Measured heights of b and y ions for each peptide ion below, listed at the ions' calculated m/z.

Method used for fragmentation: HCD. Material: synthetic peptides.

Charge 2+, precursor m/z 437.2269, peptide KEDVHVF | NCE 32
166.086|22 = y1
258.145|7 = b2
265.155|19 = y2
305.153|63 = b5++
354.687|4 = b6++
373.172|10 = b3
402.214|18 = y3
472.240|31 = b4
501.282|7 = y4
609.299|100 = b5
616.309|7 = y5
708.367|3 = b6
745.352|12 = y6

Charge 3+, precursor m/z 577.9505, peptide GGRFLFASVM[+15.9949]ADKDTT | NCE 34
115.050|1 = b2
120.066|84 = y1
221.113|13 = y2
266.156|2 = b5++
271.151|20 = b3
325.653|4 = y6++
336.140|1 = y3
339.690|8 = b6++
375.208|6 = b7++
399.171|11 = y7++
418.220|18 = b4
418.724|16 = b8++
448.705|7 = y8++
464.235|32 = y4
468.259|2 = b9++
531.304|52 = b5
541.776|2 = b10++
579.262|34 = y5
678.372|68 = b6
749.409|67 = b7
756.369|17 = b14++
797.335|62 = y7
806.893|3 = b15++
836.441|100 = b8
896.403|5 = y8
935.510|33 = b9
983.435|4 = y9
1082.545|3 = b10
1153.582|1 = b11
1268.609|4 = b12

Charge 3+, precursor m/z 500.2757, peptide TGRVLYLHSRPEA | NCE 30
159.076|2 = b2
264.169|3 = b5++
315.178|4 = b3
316.150|7 = y3
345.700|6 = b6++
348.675|73 = y6++
405.217|9 = y7++
414.246|5 = b4
470.772|15 = b8++
472.251|10 = y4
486.749|4 = y8++
514.288|4 = b9++
527.330|29 = b5
559.283|100 = y5
592.338|10 = b10++
592.825|9 = y10++
670.875|3 = y11++
690.393|63 = b6
696.342|78 = y6
699.386|3 = y12++
705.386|4 = b12++
803.477|59 = b7
809.426|11 = y7